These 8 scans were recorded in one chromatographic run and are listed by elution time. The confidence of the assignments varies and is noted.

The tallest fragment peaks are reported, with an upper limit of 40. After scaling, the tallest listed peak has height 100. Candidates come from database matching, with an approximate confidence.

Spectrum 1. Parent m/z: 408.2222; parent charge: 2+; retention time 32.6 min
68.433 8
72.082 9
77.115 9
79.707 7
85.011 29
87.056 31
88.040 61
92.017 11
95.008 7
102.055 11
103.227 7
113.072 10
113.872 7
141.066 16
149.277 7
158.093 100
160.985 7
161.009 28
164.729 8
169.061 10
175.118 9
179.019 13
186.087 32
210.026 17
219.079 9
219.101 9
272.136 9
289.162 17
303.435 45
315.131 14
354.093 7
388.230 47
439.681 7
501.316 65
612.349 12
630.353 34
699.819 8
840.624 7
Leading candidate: ANELNVR
Confidence in the match: low, 50%
Peak annotations: 158.093 a2, 501.316 y4, 388.230 y3, 630.353 y5, 186.087 b2, 87.056 N immonium, 315.131 b3, 612.349 y5-H2O, 102.055 E immonium, 169.061 b2-NH3, 175.118 y1, 72.082 V immonium

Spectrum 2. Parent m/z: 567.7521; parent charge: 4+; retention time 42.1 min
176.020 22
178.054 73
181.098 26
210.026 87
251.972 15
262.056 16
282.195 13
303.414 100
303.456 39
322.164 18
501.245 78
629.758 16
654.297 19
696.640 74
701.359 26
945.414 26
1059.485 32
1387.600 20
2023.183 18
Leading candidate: YQQQSHYHHNDETVYYR
Confidence in the match: fairly high, 90%
Mods: none
Order taken from the database: Y1-H9, D11-E12, T13-V14, Y15-R17
Peak annotations: 501.245 y3, 1059.485 y8, 945.414 y7, 701.359 y5

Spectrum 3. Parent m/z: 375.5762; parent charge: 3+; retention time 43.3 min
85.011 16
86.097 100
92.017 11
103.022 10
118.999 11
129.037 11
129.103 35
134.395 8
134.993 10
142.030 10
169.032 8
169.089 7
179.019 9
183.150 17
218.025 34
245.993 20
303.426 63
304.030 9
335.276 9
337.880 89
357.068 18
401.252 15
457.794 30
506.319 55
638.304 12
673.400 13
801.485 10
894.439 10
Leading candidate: LPLKEQLKR
Confidence in the match: fairly high, 85%
Mods: none
Order taken from the database: E5-R9
Peak annotations: 86.097 L/I immonium, 337.880 y8+++, 506.319 y8++, 457.794 y7++, 183.150 a2, 401.252 y6++, 673.400 y5, 801.485 y6

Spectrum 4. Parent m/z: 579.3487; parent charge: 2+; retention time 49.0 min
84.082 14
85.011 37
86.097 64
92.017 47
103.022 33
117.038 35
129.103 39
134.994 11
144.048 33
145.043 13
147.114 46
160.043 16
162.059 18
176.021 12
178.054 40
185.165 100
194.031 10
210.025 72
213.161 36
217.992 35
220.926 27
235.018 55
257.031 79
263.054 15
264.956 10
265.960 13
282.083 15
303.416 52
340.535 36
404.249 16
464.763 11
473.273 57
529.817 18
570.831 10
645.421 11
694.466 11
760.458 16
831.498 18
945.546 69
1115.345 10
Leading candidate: VLNADKLSGIK
Confidence in the match: high, 99%
Mods: none
Order taken from the database: D5-L7, S8-I10
Peak annotations: 185.165 a2, 945.546 y9, 86.097 L/I immonium, 473.273 y9++, 147.114 y1, 129.103 y1-H2O, 213.161 b2, 529.817 y10++, 831.498 y8, 760.458 y7, 404.249 y4, 84.082 K-NH3 immonium, 464.763 y9-NH3++, 570.831 prec-NH3++

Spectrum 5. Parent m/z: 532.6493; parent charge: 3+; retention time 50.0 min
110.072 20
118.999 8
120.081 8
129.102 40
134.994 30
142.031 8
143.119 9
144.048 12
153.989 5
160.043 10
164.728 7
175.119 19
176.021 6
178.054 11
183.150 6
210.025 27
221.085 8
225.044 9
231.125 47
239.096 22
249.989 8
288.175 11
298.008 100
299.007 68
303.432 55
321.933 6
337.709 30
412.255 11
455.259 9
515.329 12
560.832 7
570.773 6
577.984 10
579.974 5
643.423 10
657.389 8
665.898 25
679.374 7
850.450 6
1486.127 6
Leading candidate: KHPLNSYLKGGILR
Confidence in the match: fairly high, 85%
Mods: none
Order taken from the database: K1-H2, P3-L4, N5-L8, G10-L13
Peak annotations: 665.898 y12++, 110.072 H immonium, 175.119 y1, 515.329 y5, 643.423 y6, 657.389 y12-NH3++, 560.832 y10++

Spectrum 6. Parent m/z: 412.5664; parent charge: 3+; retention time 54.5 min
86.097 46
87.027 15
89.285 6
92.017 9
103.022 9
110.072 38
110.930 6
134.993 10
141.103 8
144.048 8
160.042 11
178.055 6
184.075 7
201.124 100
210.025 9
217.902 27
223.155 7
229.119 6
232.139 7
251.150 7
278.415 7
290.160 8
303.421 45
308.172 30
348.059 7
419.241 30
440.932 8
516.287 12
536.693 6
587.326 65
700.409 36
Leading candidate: DLAVHIAGNIGR
Confidence in the match: fairly high, 95%
Mods: none
Order taken from the database: D1-L2, A3-V4, G8-I10, G11-R12
Peak annotations: 201.124 a2, 587.326 y6, 86.097 L/I immonium, 110.072 H immonium, 700.409 y7, 419.241 y8++, 308.172 internal AVH, 516.287 y5, 223.155 internal HI-CO, 251.150 internal HI, 232.139 y2, 229.119 b2

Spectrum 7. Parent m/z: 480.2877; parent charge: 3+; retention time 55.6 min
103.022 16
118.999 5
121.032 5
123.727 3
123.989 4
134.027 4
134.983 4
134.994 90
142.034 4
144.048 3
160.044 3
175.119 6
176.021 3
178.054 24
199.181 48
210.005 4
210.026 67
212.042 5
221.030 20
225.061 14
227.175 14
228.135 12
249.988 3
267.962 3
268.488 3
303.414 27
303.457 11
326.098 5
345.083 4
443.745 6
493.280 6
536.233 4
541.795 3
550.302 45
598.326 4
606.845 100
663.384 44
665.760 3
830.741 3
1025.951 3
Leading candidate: ILINVNLEAQRR
Confidence in the match: high, 98%
Mods: none
Order taken from the database: N6-R11
Peak annotations: 606.845 y10++, 199.181 a2, 550.302 y9++, 663.384 y11++, 227.175 b2, 228.135 internal IN, 175.119 y1, 493.280 y8++, 443.745 y7++, 598.326 y10-NH3++

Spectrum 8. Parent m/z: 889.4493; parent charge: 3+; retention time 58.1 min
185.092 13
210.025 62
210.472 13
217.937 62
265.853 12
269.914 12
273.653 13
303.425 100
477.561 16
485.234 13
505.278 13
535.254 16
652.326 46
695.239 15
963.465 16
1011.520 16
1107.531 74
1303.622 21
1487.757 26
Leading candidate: VANLETPANTPAPSPVGSTEDLSSGVR
Confidence in the match: low, 60%
Peak annotations: 1107.531 y11, 652.326 y13++, 1487.757 y15, 963.465 y9, 1011.520 b10, 505.278 y5

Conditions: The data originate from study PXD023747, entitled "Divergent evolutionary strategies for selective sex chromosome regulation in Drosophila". Material from Drosophila virilis was analysed. The study asks how the dosage compensation complex selects X-chromosome binding sites in Drosophila virilis compared with D. melanogaster. FLAG-tagged virilis MSL2 was affinity-purified and its interacting proteins identified by label-free mass spectrometry against FLAG-only control pull-downs, with 4 biological replicates each. Proteolytic enzyme: trypsin. Fragmentation: HCD; instrument: Q Exactive HF.